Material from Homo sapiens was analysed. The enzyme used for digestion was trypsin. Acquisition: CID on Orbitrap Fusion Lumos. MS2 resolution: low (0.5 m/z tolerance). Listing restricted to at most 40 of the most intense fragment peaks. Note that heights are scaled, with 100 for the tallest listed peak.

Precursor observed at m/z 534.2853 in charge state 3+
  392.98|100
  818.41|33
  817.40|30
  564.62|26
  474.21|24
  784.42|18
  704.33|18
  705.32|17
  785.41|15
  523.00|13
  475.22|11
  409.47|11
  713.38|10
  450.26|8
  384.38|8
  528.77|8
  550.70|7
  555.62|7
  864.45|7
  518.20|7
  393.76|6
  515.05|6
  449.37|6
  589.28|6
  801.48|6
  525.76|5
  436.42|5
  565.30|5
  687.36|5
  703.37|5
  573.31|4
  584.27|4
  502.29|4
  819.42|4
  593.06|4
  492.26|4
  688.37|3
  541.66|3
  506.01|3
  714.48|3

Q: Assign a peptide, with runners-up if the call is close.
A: [+229.1629]-MMPDLPNVGLER
Probability correct: 0.99

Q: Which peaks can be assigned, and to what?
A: y7++ (392.98); y4 (474.21); b2 (492.26); b8++ (564.62); y5 (573.31); b3 (589.28); y6 (687.36); b4 (704.33); y7 (784.42); b5 (817.40)